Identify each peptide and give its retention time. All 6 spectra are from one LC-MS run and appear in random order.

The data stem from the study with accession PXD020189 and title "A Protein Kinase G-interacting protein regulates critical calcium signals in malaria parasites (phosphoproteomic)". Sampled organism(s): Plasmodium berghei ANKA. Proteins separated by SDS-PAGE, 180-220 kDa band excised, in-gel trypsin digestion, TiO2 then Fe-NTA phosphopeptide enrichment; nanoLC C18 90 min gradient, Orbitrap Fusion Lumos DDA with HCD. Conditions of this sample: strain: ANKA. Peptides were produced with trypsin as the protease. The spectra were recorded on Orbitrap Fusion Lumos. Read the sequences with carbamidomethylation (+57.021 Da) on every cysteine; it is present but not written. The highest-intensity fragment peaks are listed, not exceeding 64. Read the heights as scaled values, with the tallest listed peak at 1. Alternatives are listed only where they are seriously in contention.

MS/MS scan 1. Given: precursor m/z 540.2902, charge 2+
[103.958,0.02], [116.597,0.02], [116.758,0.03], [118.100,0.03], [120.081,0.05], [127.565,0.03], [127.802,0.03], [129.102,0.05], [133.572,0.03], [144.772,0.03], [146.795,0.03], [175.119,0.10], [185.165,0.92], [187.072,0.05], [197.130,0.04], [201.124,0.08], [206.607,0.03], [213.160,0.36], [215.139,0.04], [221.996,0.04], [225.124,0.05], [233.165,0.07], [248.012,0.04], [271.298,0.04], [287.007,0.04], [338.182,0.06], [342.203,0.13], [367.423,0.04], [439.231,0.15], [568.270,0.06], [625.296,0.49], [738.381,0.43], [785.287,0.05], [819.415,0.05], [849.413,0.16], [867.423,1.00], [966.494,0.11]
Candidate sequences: {"LVELGETYR": "99%"}
Matched peaks:
[103.958,0.02] ?, [116.597,0.02] ?, [116.758,0.03] ?, [118.100,0.03] ?, [120.081,0.05] ?, [127.565,0.03] ?, [127.802,0.03] ?, [129.102,0.05] ?, [133.572,0.03] ?, [144.772,0.03] ?, [146.795,0.03] ?, [175.119,0.10] y1, [185.165,0.92] a2, [187.072,0.05] int GE, [197.130,0.04] ?, [201.124,0.08] ?, [206.607,0.03] ?, [213.160,0.36] b2, [215.139,0.04] ?, [221.996,0.04] ?, [225.124,0.05] ?, [233.165,0.07] ?, [248.012,0.04] ?, [271.298,0.04] ?, [287.007,0.04] ?, [338.182,0.06] y2, [342.203,0.13] b3, [367.423,0.04] ?, [439.231,0.15] y3, [568.270,0.06] y4, [625.296,0.49] y5, [738.381,0.43] y6, [785.287,0.05] ?, [819.415,0.05] ?, [849.413,0.16] y7-18, [867.423,1.00] y7, [966.494,0.11] y8
Recorded at 46.8 min

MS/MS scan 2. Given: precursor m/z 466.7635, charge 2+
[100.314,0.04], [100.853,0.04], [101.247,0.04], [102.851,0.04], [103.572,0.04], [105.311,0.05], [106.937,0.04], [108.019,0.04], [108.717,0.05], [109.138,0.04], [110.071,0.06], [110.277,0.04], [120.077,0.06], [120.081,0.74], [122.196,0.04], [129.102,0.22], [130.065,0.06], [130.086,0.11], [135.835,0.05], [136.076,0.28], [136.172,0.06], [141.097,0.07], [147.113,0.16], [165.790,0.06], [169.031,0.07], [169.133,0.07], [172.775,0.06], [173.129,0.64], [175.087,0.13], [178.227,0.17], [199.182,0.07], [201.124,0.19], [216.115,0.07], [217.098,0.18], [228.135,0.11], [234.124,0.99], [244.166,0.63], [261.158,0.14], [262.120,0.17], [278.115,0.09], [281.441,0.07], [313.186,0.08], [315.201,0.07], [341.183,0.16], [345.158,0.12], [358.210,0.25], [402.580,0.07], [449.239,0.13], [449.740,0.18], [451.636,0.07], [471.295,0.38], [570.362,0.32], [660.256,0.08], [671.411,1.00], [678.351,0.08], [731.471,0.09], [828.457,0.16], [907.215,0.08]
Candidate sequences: {"NFTVLNPK": "99%"}
Matched peaks:
[100.314,0.04] ?, [100.853,0.04] ?, [101.247,0.04] ?, [102.851,0.04] ?, [103.572,0.04] ?, [105.311,0.05] ?, [106.937,0.04] ?, [108.019,0.04] ?, [108.717,0.05] ?, [109.138,0.04] ?, [110.071,0.06] ?, [110.277,0.04] ?, [120.077,0.06] ?, [120.081,0.74] immonium F, [122.196,0.04] ?, [129.102,0.22] y1-18, [130.065,0.06] ?, [130.086,0.11] y1-17, [135.835,0.05] ?, [136.076,0.28] ?, [136.172,0.06] ?, [141.097,0.07] ?, [147.113,0.16] y1, [165.790,0.06] ?, [169.031,0.07] ?, [169.133,0.07] ?, [172.775,0.06] ?, [173.129,0.64] int TV-28, [175.087,0.13] ?, [178.227,0.17] ?, [199.182,0.07] ?, [201.124,0.19] int TV, [216.115,0.07] ?, [217.098,0.18] ?, [228.135,0.11] int LN, [234.124,0.99] a2, [244.166,0.63] y2, [261.158,0.14] ?, [262.120,0.17] b2, [278.115,0.09] ?, [281.441,0.07] ?, [313.186,0.08] ?, [315.201,0.07] ?, [341.183,0.16] y3-17, [345.158,0.12] b3-18, [358.210,0.25] y3, [402.580,0.07] ?, [449.239,0.13] ?, [449.740,0.18] ?, [451.636,0.07] ?, [471.295,0.38] y4, [570.362,0.32] y5, [660.256,0.08] ?, [671.411,1.00] y6, [678.351,0.08] ?, [731.471,0.09] ?, [828.457,0.16] ?, [907.215,0.08] ?
Recorded at 46.9 min

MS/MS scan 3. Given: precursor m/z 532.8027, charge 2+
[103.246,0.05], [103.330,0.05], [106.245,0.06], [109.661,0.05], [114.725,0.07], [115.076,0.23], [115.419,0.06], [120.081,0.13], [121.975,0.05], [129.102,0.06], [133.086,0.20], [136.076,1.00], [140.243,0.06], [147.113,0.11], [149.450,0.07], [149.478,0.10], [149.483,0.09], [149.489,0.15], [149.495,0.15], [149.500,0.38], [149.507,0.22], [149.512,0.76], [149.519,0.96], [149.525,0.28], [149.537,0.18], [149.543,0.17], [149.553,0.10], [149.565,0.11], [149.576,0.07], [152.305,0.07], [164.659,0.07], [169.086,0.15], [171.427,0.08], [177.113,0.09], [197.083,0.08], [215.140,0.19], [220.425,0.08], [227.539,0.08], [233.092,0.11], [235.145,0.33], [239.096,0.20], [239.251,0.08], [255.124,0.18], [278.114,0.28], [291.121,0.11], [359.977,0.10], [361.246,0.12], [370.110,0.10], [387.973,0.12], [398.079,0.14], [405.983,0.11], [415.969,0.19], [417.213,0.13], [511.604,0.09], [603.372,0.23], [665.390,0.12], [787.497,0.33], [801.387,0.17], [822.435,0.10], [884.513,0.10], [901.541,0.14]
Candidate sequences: {"YNALELTIK": "98%"}
Matched peaks:
[103.246,0.05] ?, [103.330,0.05] ?, [106.245,0.06] ?, [109.661,0.05] ?, [114.725,0.07] ?, [115.076,0.23] ?, [115.419,0.06] ?, [120.081,0.13] ?, [121.975,0.05] ?, [129.102,0.06] y1-18, [133.086,0.20] ?, [136.076,1.00] immonium Y, [140.243,0.06] ?, [147.113,0.11] y1, [149.450,0.07] ?, [149.478,0.10] ?, [149.483,0.09] ?, [149.489,0.15] ?, [149.495,0.15] ?, [149.500,0.38] ?, [149.507,0.22] ?, [149.512,0.76] ?, [149.519,0.96] ?, [149.525,0.28] ?, [149.537,0.18] ?, [149.543,0.17] ?, [149.553,0.10] ?, [149.565,0.11] ?, [149.576,0.07] ?, [152.305,0.07] ?, [164.659,0.07] ?, [169.086,0.15] ?, [171.427,0.08] ?, [177.113,0.09] ?, [197.083,0.08] ?, [215.140,0.19] ?, [220.425,0.08] ?, [227.539,0.08] ?, [233.092,0.11] ?, [235.145,0.33] ?, [239.096,0.20] ?, [239.251,0.08] ?, [255.124,0.18] ?, [278.114,0.28] b2, [291.121,0.11] ?, [359.977,0.10] ?, [361.246,0.12] y3, [370.110,0.10] ?, [387.973,0.12] ?, [398.079,0.14] ?, [405.983,0.11] ?, [415.969,0.19] ?, [417.213,0.13] ?, [511.604,0.09] ?, [603.372,0.23] y5, [665.390,0.12] ?, [787.497,0.33] y7, [801.387,0.17] ?, [822.435,0.10] ?, [884.513,0.10] y8-17, [901.541,0.14] y8
Recorded at 56.8 min

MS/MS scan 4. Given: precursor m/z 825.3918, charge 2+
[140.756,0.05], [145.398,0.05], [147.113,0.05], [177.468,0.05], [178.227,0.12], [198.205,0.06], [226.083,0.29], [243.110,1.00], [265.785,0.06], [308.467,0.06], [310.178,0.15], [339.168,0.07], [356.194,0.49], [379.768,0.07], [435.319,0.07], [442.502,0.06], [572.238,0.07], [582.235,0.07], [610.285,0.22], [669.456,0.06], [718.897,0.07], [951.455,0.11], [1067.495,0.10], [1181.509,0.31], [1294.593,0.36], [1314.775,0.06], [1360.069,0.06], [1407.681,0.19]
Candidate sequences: {"NQIIDDNNINADYK": "99%"}
Matched peaks:
[140.756,0.05] ?, [145.398,0.05] ?, [147.113,0.05] y1, [177.468,0.05] ?, [178.227,0.12] ?, [198.205,0.06] ?, [226.083,0.29] b2-17, [243.110,1.00] b2, [265.785,0.06] ?, [308.467,0.06] ?, [310.178,0.15] y2, [339.168,0.07] b3-17, [356.194,0.49] b3, [379.768,0.07] ?, [435.319,0.07] ?, [442.502,0.06] ?, [572.238,0.07] ?, [582.235,0.07] ?, [610.285,0.22] y5, [669.456,0.06] ?, [718.897,0.07] ?, [951.455,0.11] y8, [1067.495,0.10] ?, [1181.509,0.31] y10, [1294.593,0.36] y11, [1314.775,0.06] ?, [1360.069,0.06] ?, [1407.681,0.19] y12
Recorded at 45.8 min

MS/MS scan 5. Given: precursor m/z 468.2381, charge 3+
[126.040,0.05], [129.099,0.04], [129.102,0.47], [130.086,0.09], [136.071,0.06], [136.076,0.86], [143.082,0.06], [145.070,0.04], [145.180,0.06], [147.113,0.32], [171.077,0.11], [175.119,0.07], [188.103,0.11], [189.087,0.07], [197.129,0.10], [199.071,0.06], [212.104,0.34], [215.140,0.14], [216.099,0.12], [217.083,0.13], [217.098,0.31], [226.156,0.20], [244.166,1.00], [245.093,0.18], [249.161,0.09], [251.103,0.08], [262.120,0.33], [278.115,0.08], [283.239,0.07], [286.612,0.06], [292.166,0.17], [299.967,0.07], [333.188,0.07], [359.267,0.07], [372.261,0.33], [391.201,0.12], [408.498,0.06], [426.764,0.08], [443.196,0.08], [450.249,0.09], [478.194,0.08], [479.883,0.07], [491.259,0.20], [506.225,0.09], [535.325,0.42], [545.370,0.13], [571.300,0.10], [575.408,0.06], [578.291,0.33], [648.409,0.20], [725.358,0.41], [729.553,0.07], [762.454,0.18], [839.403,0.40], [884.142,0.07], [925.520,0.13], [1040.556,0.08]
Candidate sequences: {"FNTDYNLYKPK": "99%"}
Matched peaks:
[126.040,0.05] ?, [129.099,0.04] ?, [129.102,0.47] y1-18, [130.086,0.09] y1-17, [136.071,0.06] ?, [136.076,0.86] immonium Y, [143.082,0.06] ?, [145.070,0.04] ?, [145.180,0.06] ?, [147.113,0.32] y1, [171.077,0.11] ?, [175.119,0.07] ?, [188.103,0.11] int NT-28, [189.087,0.07] int TD-28, [197.129,0.10] ?, [199.071,0.06] int TD-18, [212.104,0.34] ?, [215.140,0.14] ?, [216.099,0.12] int NT, [217.083,0.13] int TD, [217.098,0.31] ?, [226.156,0.20] y2-18, [244.166,1.00] y2, [245.093,0.18] b2-17, [249.161,0.09] ?, [251.103,0.08] ?, [262.120,0.33] b2, [278.115,0.08] int YN, [283.239,0.07] ?, [286.612,0.06] ?, [292.166,0.17] int YK, [299.967,0.07] ?, [333.188,0.07] ?, [359.267,0.07] ?, [372.261,0.33] y3, [391.201,0.12] int YNL, [408.498,0.06] ?, [426.764,0.08] ?, [443.196,0.08] ?, [450.249,0.09] ?, [478.194,0.08] b4, [479.883,0.07] ?, [491.259,0.20] ?, [506.225,0.09] int DYNL, [535.325,0.42] y4, [545.370,0.13] ?, [571.300,0.10] y9^2+, [575.408,0.06] ?, [578.291,0.33] ?, [648.409,0.20] y5, [725.358,0.41] ?, [729.553,0.07] ?, [762.454,0.18] y6, [839.403,0.40] ?, [884.142,0.07] ?, [925.520,0.13] y7, [1040.556,0.08] ?
Recorded at 44.4 min

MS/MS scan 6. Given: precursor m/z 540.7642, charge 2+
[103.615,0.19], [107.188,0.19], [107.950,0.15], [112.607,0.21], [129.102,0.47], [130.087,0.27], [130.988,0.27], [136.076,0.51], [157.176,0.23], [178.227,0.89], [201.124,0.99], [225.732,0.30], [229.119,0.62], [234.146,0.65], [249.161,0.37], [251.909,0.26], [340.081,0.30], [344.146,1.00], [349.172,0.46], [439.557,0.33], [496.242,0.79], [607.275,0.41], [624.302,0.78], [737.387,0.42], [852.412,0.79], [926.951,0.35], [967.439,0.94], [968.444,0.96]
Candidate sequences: {"LDDIQFDSK": "99%"}
Matched peaks:
[103.615,0.19] ?, [107.188,0.19] ?, [107.950,0.15] ?, [112.607,0.21] ?, [129.102,0.47] y1-18, [130.087,0.27] y1-17, [130.988,0.27] ?, [136.076,0.51] ?, [157.176,0.23] ?, [178.227,0.89] ?, [201.124,0.99] a2, [225.732,0.30] ?, [229.119,0.62] b2, [234.146,0.65] y2, [249.161,0.37] ?, [251.909,0.26] ?, [340.081,0.30] ?, [344.146,1.00] b3, [349.172,0.46] y3, [439.557,0.33] ?, [496.242,0.79] y4, [607.275,0.41] y5-17, [624.302,0.78] y5, [737.387,0.42] y6, [852.412,0.79] y7, [926.951,0.35] ?, [967.439,0.94] y8, [968.444,0.96] y8 iso1
Recorded at 45.5 min